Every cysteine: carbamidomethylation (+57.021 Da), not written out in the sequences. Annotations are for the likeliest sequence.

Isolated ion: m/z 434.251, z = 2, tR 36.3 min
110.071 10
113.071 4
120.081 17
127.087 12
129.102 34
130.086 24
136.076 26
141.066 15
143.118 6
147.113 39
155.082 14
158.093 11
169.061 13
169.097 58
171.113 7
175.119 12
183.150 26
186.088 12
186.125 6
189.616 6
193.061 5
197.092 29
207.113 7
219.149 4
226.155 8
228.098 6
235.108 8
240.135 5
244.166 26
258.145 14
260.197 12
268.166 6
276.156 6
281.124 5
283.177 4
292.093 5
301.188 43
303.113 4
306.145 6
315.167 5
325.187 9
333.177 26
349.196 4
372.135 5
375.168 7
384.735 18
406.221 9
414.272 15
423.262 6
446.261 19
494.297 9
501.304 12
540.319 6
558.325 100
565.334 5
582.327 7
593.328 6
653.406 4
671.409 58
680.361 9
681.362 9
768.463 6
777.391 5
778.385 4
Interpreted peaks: internal-GP-CO = 127.087 | y1-H2O+ = 129.102 | y1-NH3+ = 130.086 | internal-IG-CO = 143.118 | y1+ = 147.113 | internal-GP = 155.082 | a2+ = 169.097 | internal-IG = 171.113 | b2+ = 197.092 | y2-H2O+ = 226.155 | internal-IGS-H2O = 240.135 | y2+ = 244.166 | internal-IGS = 258.145 | internal-PIG = 268.166 | y3-H2O+ = 283.177 | y3+ = 301.188 | internal-GSIG = 315.167 | y8++ = 384.735 | y4+ = 414.272 | y5+ = 501.304 | y6-H2O+ = 540.319 | y6+ = 558.325 | y7+ = 671.409 | y8+ = 768.463
Possible sequences:
1) (+42.01)-GPIGSIGPK [99%]
Explained intensity: 60%
Protein match: Collagen alpha-3(VI) chain (COL6A3, P12111)
Residues: 2044-2052
Neutral mass: 866.487 Da
Order not shown by the fragments: none
Probable co-eluting peptide: ANSFLGEK (2+, m/z 433.22): b2+ = 186.088 | y2+ = 276.156 | y3+ = 333.177 | y4+ = 446.261 | y5+ = 593.328 | y6+ = 680.361

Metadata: The analysed material came from Homo sapiens. Digestion of the proteins employed trypsin. Fragmentation by HCD.